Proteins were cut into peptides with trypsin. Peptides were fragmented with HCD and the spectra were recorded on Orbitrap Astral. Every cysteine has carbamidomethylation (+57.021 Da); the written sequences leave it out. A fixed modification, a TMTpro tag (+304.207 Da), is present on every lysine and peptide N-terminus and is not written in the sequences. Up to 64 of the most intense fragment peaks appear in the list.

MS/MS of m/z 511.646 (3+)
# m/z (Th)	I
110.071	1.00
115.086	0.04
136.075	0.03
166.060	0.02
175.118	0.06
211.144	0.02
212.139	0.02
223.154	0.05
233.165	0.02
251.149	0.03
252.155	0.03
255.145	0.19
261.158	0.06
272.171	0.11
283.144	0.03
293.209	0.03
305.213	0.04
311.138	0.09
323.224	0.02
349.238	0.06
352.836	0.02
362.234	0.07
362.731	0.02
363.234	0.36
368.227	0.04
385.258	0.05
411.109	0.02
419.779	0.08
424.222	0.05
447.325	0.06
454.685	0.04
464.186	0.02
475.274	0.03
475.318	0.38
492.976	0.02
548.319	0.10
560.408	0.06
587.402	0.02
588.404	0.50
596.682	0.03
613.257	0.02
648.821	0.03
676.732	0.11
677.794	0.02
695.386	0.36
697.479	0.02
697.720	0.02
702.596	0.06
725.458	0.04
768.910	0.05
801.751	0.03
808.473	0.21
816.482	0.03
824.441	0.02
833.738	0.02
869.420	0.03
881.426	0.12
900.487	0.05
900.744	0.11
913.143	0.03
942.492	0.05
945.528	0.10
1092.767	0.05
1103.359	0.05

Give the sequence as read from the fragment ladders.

Precursor (3+) at m/z 511.646: neutral mass 1531.916 Da.

Starting from water plus a proton (19.018), the y series reads from the C-terminus:
y1 175.118: +156.100 = R
y2 272.171: +97.053 = P
y3 385.258: +113.087 = L/I
y4 548.319: +163.061 = Y
y5 695.386: +147.067 = F
y6 808.473: +113.087 = L/I
y7 945.528: +137.055 = H
Delta (MH+ - last y): 587.40 = an unread stretch

The b series is read from the N-terminus and starts from a proton (1.007):
b1 362.234: +361.227 = G with the terminal +304.21
b2 475.318: +113.084 = L/I
b3 588.404: +113.086 = L/I
b4 725.458: +137.054 = H

matched_peptide = GLLHIFYIPR; calculated_mass = 1531.920 Da. These steps cannot tell L from I.

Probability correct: 99%
Assignments: 110.07 = imm H, 136.08 = imm Y, 175.12 = y1, 211.14 = int. IP, 223.15 = int. LH-CO, 233.17 = int. IF-CO, 251.15 = int. LH, 255.15 = y2-NH3, 261.16 = int. IF, 272.17 = y2, 283.14 = int. FY-CO, 305.21 = cleaved tag, 311.14 = int. FY, 362.23 = b1, 363.23 = b4++, 368.23 = y3-NH3, 385.26 = y3, 419.78 = b5++, 424.22 = int. IFY, 447.33 = a2, 475.32 = b2, 548.32 = y4, 560.41 = a3, 588.40 = b3, 695.39 = y5, 725.46 = b4, 808.47 = y6, 945.53 = y7